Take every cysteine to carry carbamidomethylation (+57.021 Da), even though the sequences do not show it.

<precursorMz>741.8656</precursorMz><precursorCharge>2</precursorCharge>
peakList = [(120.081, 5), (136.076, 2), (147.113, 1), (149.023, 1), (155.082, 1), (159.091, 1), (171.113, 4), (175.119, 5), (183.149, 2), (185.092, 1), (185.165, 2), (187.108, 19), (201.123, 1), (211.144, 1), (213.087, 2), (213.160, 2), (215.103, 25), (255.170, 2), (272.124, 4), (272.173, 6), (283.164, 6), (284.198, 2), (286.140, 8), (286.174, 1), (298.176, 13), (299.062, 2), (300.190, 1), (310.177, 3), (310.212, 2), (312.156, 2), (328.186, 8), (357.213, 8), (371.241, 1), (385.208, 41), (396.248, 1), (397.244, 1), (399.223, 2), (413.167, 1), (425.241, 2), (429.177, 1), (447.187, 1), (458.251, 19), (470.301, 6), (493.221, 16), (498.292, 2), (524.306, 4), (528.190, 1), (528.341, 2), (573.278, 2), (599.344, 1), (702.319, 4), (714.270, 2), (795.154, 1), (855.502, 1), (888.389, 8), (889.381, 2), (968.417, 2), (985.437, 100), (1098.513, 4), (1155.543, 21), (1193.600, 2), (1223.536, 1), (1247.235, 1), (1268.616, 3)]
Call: DVIGLPGEEDWPR
Confidence in the match: 99%
PTMs: none; Molecular formula: C66H99N17O22; Explained intensity: 81%; Measured neutral mass: 1481.717 Da; Order taken from the database: D1-V2, G7-E8
Annotated peaks:
- 155.08: internal-PG
- 159.09: imm. W
- 171.11: internal-IG
- 175.12: y1
- 183.15: internal-LP-CO
- 185.17: internal-VI-CO
- 187.11: a2
- 211.14: internal-LP
- 213.16: internal-VI
- 215.10: b2
- 272.17: y2
- 284.20: internal-IGL
- 300.19: a3
- 310.18: b3-H2O
- 328.19: b3
- 357.21: a4
- 385.21: b4
- 413.17: internal-PGEE
- 458.25: y3
- 470.30: a5
- 493.22: y8++
- 498.29: b5
- 528.19: internal-PGEED
- 573.28: y4
- 702.32: y5
- 714.27: internal-PGEEDW
- 888.39: y7
- 968.42: y8-NH3
- 985.44: y8
- 1098.51: y9
- 1155.54: y10
- 1268.62: y11

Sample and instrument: Source organism: Homo sapiens. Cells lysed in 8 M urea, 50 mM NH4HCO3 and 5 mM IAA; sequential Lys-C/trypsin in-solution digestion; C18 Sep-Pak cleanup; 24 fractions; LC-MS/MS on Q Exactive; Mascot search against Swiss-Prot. Conditions of this sample: run type: fraction series; strain: Hep3B; material: cells; health: hepatocellular carcinoma; method: Q Exactive, data-dependent LC-MS/MS; fraction: fraction 1. Fragmentation type: HCD.